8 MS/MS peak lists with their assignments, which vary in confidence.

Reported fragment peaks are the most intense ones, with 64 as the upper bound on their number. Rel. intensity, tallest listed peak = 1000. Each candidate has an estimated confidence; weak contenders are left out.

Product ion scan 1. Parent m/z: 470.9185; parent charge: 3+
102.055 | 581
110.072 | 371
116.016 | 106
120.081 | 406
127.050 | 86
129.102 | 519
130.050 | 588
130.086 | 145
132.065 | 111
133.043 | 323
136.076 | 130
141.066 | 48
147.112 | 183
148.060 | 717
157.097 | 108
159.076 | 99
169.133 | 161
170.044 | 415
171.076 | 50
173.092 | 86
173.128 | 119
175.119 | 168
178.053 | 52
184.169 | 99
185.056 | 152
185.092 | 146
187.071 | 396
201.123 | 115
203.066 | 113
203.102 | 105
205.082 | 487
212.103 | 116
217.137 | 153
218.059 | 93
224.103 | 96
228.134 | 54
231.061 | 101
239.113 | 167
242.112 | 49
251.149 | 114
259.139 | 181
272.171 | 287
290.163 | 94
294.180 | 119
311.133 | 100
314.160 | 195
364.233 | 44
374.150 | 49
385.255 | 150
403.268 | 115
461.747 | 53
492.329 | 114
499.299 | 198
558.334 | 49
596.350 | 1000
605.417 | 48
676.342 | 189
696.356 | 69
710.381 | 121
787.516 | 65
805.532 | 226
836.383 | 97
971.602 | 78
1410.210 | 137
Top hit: LKHLIVTPSGC(+57.02)GE
Estimated confidence: 0.90
Modifications: carbamidomethylation on C11 | Calculated mass: 1409.7337 Da | Bonds covered: 5 of 12 | Protein match: Complement C3 (C3, P01024) | Protein positions: 1000-1012 | Peptide ends: one end was not made by the enzyme
Peak assignments:
y1: 148.06
y2: 205.08
b4: 492.33
b5: 605.42
b7: 805.53
b7++: 403.27
y1-H2O: 130.05
y2-H2O: 187.07
b7-H2O: 787.52
b9-H2O: 971.60
int PSG-H2O: 224.10
int PSG: 242.11
int HLI: 364.23
Imm-E: 102.06
Imm-H: 110.07
Imm-C(cam): 133.04

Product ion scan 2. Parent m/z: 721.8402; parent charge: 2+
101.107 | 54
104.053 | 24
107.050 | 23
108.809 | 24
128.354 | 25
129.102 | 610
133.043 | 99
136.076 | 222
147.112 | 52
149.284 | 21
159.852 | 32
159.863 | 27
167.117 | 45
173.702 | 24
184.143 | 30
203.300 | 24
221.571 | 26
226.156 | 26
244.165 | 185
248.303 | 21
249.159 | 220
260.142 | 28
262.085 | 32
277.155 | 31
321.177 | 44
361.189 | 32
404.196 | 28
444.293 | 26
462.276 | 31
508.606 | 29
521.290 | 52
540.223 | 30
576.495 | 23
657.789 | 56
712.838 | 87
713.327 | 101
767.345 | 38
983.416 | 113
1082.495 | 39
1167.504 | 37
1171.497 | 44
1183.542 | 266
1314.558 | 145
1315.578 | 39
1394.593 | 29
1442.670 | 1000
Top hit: unknown

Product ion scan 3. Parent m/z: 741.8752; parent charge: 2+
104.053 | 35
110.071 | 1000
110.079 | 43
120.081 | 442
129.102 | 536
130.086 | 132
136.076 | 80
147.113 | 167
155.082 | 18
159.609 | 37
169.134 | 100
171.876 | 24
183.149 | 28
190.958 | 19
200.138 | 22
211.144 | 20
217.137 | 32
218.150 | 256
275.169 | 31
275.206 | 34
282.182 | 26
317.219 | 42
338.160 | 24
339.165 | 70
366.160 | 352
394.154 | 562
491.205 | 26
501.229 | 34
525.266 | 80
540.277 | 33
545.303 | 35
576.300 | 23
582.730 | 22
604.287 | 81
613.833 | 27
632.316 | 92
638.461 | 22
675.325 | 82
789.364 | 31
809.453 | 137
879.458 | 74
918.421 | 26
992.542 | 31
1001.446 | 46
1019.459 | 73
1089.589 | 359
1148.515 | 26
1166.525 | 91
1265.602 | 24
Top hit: C(+39.99)LHPLANETFVAK
Estimated confidence: 0.75
Peak assignments:
y1: 147.11
y2: 218.15
y3: 317.22
y8: 879.46
y9: 992.54
y10: 1089.59
y10++: 545.30
y11++: 613.83
b3: 394.15
b4: 491.21
b5: 604.29
b6: 675.33
b7: 789.36
b8: 918.42
b9: 1019.46
b10: 1166.53
b11: 1265.60
y1-H2O: 129.10
y1-NH3: 130.09
y2-H2O: 200.14
b9-H2O: 1001.45
b9-H2O++: 501.23
b10-H2O: 1148.52
a3: 366.16
a5: 576.30
int PL-CO: 183.15
int PL: 211.14
int PLA: 282.18
int PLANE: 525.27
Imm-H: 110.07
Imm-F: 120.08

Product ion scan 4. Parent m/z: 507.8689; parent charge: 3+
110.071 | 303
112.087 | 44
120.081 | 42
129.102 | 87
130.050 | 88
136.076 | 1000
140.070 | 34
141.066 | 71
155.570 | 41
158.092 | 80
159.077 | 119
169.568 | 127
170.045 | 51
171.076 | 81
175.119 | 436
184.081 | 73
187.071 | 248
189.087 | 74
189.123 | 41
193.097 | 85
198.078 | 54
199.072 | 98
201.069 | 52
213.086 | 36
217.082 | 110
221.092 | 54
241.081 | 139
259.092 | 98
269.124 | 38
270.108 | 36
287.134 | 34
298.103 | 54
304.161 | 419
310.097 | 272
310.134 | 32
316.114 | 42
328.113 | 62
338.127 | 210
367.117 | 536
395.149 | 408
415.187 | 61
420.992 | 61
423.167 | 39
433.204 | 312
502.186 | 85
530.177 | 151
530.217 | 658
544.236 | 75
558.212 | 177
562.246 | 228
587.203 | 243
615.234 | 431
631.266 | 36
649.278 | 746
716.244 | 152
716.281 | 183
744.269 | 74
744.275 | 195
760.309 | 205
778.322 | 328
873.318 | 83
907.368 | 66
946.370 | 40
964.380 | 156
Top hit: no confident match

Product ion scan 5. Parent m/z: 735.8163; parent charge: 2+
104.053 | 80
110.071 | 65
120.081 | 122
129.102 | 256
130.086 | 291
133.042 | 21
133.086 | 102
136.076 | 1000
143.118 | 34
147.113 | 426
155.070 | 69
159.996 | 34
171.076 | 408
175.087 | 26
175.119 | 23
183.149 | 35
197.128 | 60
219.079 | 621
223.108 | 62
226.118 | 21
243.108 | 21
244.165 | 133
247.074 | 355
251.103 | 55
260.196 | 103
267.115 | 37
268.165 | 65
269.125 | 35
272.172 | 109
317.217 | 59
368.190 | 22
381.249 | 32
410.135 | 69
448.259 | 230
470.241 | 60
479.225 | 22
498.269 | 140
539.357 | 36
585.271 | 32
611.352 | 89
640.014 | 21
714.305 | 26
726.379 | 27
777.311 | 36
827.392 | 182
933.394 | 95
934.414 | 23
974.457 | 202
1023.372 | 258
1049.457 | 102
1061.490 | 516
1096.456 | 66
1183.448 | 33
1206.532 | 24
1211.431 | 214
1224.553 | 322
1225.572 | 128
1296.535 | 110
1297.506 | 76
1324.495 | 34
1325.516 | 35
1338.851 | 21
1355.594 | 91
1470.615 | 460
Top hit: DMYSFLEDMGLK plus a sodium ion in place of a proton (+21.982 Da), site not determined
Estimated confidence: 0.90
Protein match: Alpha-2-macroglobulin (A2M, P01023) | Protein positions: 665-676
Peak assignments:
y1: 147.11
y2: 260.20
y3: 317.22
y4: 448.26
y5: 585.27
y6: 714.31
y7: 827.39
y8: 974.46
y9: 1061.49
y10: 1224.55
y11: 1355.59
b2: 247.07
b3: 410.14
b8: 1023.37
b10: 1211.43
y1-H2O: 129.10
y1-NH3: 130.09
y8-NH3++: 479.23
y10-H2O: 1206.53
a2: 219.08
precursor: 1470.62
int YS-CO: 223.11
int YS: 251.10
Imm-M: 104.05
Imm-F: 120.08
Imm-Y: 136.08

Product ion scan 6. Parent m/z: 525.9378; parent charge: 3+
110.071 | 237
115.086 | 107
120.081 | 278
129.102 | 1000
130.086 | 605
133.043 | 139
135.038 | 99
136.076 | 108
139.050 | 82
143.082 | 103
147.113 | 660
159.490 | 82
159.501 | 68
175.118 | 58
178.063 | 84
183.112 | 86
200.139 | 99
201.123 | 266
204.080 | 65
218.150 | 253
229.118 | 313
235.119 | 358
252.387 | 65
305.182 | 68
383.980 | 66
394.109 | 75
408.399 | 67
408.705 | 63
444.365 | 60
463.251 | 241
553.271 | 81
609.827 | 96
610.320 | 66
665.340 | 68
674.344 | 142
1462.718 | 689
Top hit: LDELRDEGK(+57.02)ASSAK
Estimated confidence: 0.30
Next best: LDELRDE(+57.02)GKASSAK, probability 0.20; LDELRD(+57.02)EGKASSAK, probability 0.20
These differ only in where the modification sits.
Peak assignments (best match):
y1: 147.11
y2: 218.15
y3: 305.18
y5: 463.25
y11++: 609.83
y12++: 674.34
y13: 1462.72
b2: 229.12
y1-H2O: 129.10
y1-NH3: 130.09
y2-H2O: 200.14
y12-H2O++: 665.34
b5-NH3: 610.32
a2: 201.12

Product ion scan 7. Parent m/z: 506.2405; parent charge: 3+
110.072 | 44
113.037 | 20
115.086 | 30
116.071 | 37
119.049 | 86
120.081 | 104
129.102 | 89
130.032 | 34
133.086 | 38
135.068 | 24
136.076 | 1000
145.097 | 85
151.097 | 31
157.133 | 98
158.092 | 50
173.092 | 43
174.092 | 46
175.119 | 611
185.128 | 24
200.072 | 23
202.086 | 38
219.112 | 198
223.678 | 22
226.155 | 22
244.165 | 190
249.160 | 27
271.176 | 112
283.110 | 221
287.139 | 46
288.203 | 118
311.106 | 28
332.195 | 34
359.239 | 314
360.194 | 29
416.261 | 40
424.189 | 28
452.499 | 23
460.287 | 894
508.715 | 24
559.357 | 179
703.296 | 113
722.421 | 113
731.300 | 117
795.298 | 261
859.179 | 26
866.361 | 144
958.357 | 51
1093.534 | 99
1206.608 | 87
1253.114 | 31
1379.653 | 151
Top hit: M(+15.99)YLGYEYVTAIR plus a sodium ion in place of a proton (+21.982 Da), site not determined
Estimated confidence: 0.90
Protein match: Serotransferrin (TF, P02787) | Protein positions: 332-343
Peak assignments:
y1: 175.12
y2: 288.20
y3: 359.24
y4: 460.29
y5: 559.36
y6: 722.42
y9: 1093.53
y10: 1206.61
b2: 311.11
b3: 424.19
b6: 795.30
b7: 958.36
y1-NH3: 158.09
y2-NH3: 271.18
b3-CH4SO: 360.19
b6-CH4SO: 731.30
a2: 283.11
int TA-CO: 145.10
int AI-CO: 157.13
int TA: 173.09
int AI: 185.13
Imm-Y: 136.08

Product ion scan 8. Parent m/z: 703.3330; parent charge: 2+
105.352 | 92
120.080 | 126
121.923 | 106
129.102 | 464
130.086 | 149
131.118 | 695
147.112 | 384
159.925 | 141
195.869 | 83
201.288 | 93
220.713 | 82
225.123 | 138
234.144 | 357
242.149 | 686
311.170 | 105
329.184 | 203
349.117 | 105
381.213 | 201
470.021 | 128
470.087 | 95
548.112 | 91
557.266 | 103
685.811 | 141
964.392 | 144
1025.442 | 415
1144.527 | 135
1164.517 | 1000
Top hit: LQSLFDSPDFSK + a sodium ion in place of a proton (+21.982 Da) (site open)
Estimated confidence: 0.90
Protein match: Pigment epithelium-derived factor (SERPINF1, P36955) | Protein positions: 334-345
Peak assignments:
y1: 147.11
y2: 234.14
y3: 381.21
y8: 964.39
y10: 1164.52
b2: 242.15
b3: 329.18
y1-H2O: 129.10
y1-NH3: 130.09
b2-NH3: 225.12
b3-H2O: 311.17
Imm-F: 120.08

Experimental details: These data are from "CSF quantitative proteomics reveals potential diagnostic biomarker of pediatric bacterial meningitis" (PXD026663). The sample derives from Homo sapiens. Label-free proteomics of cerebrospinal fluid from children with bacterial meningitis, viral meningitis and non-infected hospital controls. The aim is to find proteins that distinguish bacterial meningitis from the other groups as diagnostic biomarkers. Proteolysis was carried out with trypsin. For these measurements the instrument was Q Exactive. The software merged each recognised isotope cluster into one peak at charge 1.